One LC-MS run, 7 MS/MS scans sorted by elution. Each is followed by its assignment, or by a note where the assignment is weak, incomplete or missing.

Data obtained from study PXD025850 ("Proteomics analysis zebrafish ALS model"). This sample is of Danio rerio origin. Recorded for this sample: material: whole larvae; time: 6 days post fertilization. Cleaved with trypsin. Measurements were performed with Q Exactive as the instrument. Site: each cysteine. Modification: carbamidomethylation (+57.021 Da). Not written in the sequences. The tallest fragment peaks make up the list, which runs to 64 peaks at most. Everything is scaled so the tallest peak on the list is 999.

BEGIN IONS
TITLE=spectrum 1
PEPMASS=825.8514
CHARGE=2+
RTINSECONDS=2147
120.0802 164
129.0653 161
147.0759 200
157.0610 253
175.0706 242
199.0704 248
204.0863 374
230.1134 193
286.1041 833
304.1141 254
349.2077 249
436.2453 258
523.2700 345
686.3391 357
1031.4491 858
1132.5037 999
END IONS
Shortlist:
#1 SSESQTSEEYSSTTK, 0.99
Fragment ions: 147.0759 is a2 | 157.0610 is b2-H2O | 175.0706 is b2 | 230.1134 is internal QT | 286.1041 is b3-H2O | 304.1141 is b3 | 349.2077 is y3 | 436.2453 is y4 | 523.2700 is y5 | 686.3391 is y6 | 1031.4491 is y9 | 1132.5037 is y10

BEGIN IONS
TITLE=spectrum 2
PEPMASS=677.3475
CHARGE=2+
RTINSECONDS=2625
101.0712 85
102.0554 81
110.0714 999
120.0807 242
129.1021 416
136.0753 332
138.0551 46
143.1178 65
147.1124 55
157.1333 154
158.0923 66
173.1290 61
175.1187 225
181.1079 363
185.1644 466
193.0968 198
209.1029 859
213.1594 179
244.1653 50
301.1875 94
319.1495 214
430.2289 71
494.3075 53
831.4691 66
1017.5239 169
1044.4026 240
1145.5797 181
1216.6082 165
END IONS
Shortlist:
#1 HAQGETTAGINVR, 0.90
Fragment ions: 101.0712 is imm(Q) | 102.0554 is imm(E) | 110.0714 is imm(H) | 158.0923 is y1-NH3 | 175.1187 is y1 | 181.1079 is a2 | 209.1029 is b2 | 319.1495 is b3-H2O | 831.4691 is y8 | 1017.5239 is y10 | 1145.5797 is y11 | 1216.6082 is y12

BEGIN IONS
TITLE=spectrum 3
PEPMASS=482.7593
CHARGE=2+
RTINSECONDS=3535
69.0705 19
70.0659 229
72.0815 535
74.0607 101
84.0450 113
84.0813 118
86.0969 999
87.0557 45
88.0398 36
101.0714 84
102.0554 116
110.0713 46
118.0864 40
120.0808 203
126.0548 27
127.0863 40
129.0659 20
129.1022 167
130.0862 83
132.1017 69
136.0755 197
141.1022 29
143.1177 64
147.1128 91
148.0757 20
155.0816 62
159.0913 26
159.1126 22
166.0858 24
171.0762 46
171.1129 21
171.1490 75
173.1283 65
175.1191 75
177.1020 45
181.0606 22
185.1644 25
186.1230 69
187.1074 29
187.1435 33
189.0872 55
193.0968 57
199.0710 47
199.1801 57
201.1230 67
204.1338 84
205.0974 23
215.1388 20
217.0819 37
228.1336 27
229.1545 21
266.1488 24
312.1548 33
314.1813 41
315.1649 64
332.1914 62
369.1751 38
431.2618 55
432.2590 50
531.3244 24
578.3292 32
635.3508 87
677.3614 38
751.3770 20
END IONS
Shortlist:
#1 ESLGFVQGK, 0.99
Fragment ions: 72.0815 is imm(V) | 84.0450 is imm(E-H2O) | 84.0813 is imm(K-NH3) | 86.0969 is imm(L/I) | 101.0714 is imm(Q) | 102.0554 is a1 | 120.0808 is imm(F) | 129.1022 is y1-H2O | 130.0862 is y1-NH3 | 143.1177 is internal LG-CO | 147.1128 is y1 | 171.1129 is internal LG | 173.1283 is internal SL-CO | 177.1020 is internal GF-CO | 186.1230 is y2-H2O | 187.1074 is y2-NH3 | 189.0872 is a2 | 199.0710 is b2-H2O | 201.1230 is internal SL | 204.1338 is y2 | 205.0974 is internal GF | 217.0819 is b2 | 228.1336 is internal VQ | 312.1548 is b3-H2O | 314.1813 is y3-H2O | 315.1649 is y3-NH3 | 332.1914 is y3 | 369.1751 is b4-H2O | 431.2618 is y4 | 578.3292 is y5 | 635.3508 is y6

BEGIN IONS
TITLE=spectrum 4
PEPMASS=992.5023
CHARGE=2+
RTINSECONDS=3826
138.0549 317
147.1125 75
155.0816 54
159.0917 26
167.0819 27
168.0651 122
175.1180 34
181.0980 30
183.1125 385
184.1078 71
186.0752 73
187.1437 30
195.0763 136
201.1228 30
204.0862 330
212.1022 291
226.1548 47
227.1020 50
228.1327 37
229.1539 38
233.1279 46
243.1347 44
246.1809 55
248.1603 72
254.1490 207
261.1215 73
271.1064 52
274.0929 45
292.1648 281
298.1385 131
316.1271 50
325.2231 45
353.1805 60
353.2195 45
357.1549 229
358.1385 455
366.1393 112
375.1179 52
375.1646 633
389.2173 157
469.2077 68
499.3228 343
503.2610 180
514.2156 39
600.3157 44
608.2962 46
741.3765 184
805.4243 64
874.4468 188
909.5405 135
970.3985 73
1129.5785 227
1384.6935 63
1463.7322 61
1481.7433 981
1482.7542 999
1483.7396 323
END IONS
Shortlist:
#1 NPYKPPSAPSAPEASEITK, 0.90
Fragment ions: 147.1125 is y1 | 184.1078 is a2 | 195.0763 is b2-NH3 | 212.1022 is b2 | 226.1548 is internal KP | 227.1020 is internal PE | 233.1279 is internal PY-CO | 243.1347 is internal EI | 248.1603 is y2 | 261.1215 is internal PY | 292.1648 is internal YK | 298.1385 is internal APE | 353.1805 is internal PPSA | 357.1549 is b3-H2O | 358.1385 is b3-NH3 | 375.1646 is b3 | 389.2173 is internal PYK | 503.2610 is b4 | 514.2156 is internal PEASE | 600.3157 is b5 | 741.3765 is y15^2 | 805.4243 is y16^2 | 874.4468 is y8 | 1129.5785 is y11 | 1384.6935 is y14 | 1463.7322 is y15-H2O | 1481.7433 is y15 | 1482.7542 is y15 M+1

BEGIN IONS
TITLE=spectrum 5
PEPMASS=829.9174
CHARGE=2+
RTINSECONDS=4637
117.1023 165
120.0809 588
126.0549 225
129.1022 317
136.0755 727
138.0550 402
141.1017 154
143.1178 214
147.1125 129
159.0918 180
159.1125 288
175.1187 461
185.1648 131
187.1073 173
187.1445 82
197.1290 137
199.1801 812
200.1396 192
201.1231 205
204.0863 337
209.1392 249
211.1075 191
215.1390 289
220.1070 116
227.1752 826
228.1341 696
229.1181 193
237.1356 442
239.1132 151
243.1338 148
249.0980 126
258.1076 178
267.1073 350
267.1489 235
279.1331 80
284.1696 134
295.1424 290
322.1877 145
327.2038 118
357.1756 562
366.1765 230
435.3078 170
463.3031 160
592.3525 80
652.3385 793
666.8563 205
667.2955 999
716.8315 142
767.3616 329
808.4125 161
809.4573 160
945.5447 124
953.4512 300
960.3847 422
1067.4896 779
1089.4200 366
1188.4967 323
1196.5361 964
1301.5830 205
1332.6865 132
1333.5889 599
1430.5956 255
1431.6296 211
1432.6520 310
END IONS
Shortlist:
#1 IIVHENWDSYNIR, 0.99
Fragment ions: 136.0755 is imm(Y) | 159.0918 is imm(W) | 175.1187 is y1 | 199.1801 is a2 | 209.1392 is internal VH-CO | 227.1752 is b2 | 237.1356 is internal VH | 239.1132 is internal HE-CO | 249.0980 is internal HE-H2O | 267.1073 is internal HE | 366.1765 is internal VHE | 435.3078 is a4 | 463.3031 is b4 | 592.3525 is b5 | 652.3385 is y5 | 667.2955 is y10^2 | 716.8315 is y11^2 | 767.3616 is y6 | 953.4512 is y7 | 1067.4896 is y8 | 1196.5361 is y9 | 1333.5889 is y10 | 1432.6520 is y11
Another precursor seems to contribute: VQELVEGCEYEFR (2+), giving 228.1341 is b2 | 322.1877 is y2 | 357.1756 is b3 | 960.3847 is y7 | 1188.4967 is y9 | 1301.5830 is y10

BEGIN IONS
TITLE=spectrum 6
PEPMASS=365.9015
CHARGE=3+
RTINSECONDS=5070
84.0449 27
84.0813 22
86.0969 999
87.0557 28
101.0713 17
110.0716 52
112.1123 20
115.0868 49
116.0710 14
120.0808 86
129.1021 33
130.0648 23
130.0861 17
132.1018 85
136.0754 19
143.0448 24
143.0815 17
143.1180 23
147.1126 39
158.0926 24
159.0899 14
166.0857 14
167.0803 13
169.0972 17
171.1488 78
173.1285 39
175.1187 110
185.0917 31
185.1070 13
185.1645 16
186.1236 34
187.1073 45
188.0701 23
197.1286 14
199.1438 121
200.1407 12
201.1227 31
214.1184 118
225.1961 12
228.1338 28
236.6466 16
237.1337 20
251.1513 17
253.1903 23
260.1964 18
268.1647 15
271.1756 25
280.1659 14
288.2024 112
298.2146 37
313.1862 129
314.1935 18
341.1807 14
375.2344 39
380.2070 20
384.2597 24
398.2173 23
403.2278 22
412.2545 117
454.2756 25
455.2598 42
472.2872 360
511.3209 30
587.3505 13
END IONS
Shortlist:
#1 VAAAVPVIISR, 0.45
Fragment ions: 86.0969 is imm(L/I) | 115.0868 is internal AA-CO | 143.0815 is internal AA | 143.1180 is a2 | 158.0926 is y1-NH3 | 173.1285 is internal IS-CO | 175.1187 is y1 | 197.1286 is internal VP | 201.1227 is internal IS | 214.1184 is internal AAA | 268.1647 is internal AVP | 313.1862 is b4 | 375.2344 is y3 | 384.2597 is a5 | 412.2545 is b5

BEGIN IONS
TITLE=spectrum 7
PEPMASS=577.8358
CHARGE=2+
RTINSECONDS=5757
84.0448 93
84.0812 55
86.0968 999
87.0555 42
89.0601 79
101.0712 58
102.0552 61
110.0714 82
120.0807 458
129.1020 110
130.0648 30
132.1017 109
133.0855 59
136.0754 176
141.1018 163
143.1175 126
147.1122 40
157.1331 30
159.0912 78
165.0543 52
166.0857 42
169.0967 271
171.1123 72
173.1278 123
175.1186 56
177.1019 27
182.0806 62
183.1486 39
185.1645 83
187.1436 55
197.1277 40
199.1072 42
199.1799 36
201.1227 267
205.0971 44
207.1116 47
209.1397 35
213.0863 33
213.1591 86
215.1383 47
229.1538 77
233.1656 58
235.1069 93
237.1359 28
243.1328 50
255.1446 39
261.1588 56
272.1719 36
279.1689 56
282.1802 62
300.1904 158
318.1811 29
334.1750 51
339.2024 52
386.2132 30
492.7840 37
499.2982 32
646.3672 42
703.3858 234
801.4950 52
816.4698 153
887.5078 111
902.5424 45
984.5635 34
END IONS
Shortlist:
#1 GLPALGFINPR, 0.99
Fragment ions: 86.0968 is imm(L/I) | 87.0555 is imm(N) | 120.0807 is imm(F) | 141.1018 is internal PA-CO | 143.1175 is a2 | 169.0967 is internal PA | 171.1123 is b2 | 175.1186 is y1 | 177.1019 is internal GF-CO | 205.0971 is internal GF | 233.1656 is internal FI-CO | 255.1446 is y2-NH3 | 261.1588 is internal FI | 272.1719 is y2 | 282.1802 is internal LPA | 318.1811 is internal LGF | 339.2024 is b4 | 386.2132 is y3 | 492.7840 is y9^2 | 499.2982 is y4 | 646.3672 is y5 | 703.3858 is y6 | 816.4698 is y7 | 887.5078 is y8 | 984.5635 is y9